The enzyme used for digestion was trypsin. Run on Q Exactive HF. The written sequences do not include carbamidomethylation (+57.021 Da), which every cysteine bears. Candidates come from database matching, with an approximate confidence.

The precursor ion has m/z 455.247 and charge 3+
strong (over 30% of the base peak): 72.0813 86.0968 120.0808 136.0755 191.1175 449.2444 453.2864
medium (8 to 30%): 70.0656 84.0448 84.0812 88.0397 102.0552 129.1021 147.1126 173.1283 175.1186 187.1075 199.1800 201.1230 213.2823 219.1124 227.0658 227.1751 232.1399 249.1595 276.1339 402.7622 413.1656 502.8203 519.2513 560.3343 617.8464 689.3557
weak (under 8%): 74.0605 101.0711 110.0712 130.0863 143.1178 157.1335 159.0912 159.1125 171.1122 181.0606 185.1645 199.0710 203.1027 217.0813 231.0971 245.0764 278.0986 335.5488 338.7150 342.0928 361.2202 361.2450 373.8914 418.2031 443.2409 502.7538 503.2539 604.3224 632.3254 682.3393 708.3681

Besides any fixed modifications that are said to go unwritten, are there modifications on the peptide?
No modifications to list.

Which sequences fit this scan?
EDDVTKFVVRR 99%

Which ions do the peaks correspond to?
mz,ion
72.08,imm(V)
74.06,imm(T)
84.04,imm(E-H2O)
84.08,imm(K-NH3)
88.04,imm(D)
102.06,a1
120.08,imm(F)
173.13,internal VT-CO
175.12,y1
201.12,internal VT
217.08,a2
227.07,b2-H2O
245.08,b2
335.55,y8^3+
338.72,y5^2+
342.09,b3-H2O
373.89,y9^3+
402.76,y6^2+
449.24,precursor-H2O^3+
453.29,y7^2+
502.82,y8^2+
560.33,y9^2+
617.85,y10^2+